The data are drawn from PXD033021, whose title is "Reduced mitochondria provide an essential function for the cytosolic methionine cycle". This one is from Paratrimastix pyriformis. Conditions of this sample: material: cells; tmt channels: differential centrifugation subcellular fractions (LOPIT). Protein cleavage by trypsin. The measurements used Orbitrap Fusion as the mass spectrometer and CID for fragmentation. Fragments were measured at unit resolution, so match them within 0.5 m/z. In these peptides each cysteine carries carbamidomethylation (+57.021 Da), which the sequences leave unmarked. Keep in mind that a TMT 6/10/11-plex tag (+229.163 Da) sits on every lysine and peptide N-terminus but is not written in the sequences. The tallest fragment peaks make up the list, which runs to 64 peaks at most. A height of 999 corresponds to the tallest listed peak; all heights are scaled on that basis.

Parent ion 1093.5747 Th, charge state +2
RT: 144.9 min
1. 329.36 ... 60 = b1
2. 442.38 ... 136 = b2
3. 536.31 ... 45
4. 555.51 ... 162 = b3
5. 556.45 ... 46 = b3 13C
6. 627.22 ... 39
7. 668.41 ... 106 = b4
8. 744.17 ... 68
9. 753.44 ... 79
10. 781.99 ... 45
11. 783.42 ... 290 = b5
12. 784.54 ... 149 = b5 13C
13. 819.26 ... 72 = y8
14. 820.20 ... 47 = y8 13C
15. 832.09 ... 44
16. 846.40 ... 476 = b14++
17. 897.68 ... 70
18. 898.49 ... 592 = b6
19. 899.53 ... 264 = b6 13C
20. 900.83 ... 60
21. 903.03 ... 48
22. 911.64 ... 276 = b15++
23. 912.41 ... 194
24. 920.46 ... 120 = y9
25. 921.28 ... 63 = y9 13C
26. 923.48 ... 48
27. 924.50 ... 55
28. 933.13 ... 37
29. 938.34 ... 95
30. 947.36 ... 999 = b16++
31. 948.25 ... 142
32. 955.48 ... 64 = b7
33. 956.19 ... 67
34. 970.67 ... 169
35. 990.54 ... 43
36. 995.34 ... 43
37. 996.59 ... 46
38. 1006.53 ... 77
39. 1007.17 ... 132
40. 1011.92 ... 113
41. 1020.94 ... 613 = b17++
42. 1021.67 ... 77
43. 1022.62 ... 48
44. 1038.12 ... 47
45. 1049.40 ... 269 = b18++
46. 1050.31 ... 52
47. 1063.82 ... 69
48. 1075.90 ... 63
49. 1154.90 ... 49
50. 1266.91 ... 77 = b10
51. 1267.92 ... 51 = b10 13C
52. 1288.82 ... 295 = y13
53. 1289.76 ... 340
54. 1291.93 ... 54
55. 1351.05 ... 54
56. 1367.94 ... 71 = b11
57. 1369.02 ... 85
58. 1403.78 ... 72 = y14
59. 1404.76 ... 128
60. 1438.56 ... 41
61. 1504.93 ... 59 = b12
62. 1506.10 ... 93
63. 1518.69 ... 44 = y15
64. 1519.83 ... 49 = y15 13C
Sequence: VLLIDDGPTLTHGEMAFGA, very strong
Formula: C95[13C]4H157N22[15N]O30S
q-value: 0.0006
Protein match: Cobalamin synthesis protein P47K (PAPYR_6463, A0ABQ8UME8)
Location: 876-894
Organism: Paratrimastix pyriformis